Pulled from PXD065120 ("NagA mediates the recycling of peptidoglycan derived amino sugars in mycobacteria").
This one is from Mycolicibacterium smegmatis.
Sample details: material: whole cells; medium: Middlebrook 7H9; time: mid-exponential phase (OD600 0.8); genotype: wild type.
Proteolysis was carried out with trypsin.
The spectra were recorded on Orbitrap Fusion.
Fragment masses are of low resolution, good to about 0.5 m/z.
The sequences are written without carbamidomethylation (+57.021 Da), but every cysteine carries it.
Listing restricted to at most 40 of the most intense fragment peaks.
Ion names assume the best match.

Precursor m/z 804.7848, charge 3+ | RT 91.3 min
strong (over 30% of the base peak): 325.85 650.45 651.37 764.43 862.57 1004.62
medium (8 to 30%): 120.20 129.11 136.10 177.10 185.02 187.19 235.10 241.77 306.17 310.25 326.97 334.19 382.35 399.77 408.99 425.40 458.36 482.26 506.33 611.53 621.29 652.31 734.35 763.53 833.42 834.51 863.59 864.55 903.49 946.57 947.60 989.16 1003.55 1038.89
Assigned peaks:
y4	482.26
y4++	241.77
y6 +PA	650.45
y6++	325.85
y7 +L	763.53
y7++	382.35
y8 +V	862.57
b4	425.40
b6 +PV	621.29
b7 +L	734.35
b8 +V	833.42
b9 +I	946.57
b10 +G	1003.55
b12++ +FA	611.53
immonium F	120.20
y6 M+1	651.37
y8 M+1	863.59
b9 M+1	947.60
Sequence: SISHPVLVIGFADDVVLPAHLGR
Estimated confidence: almost certain
Mods: none; Calculated monoisotopic mass: 2411.3325 Da; Error: +0.0 ppm; Matched intensity: 55%; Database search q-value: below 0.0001; Order not fixed by the main ion series: S1-H4, P5-V6, F11-A12, D13-V15, P18-A19, H20-R23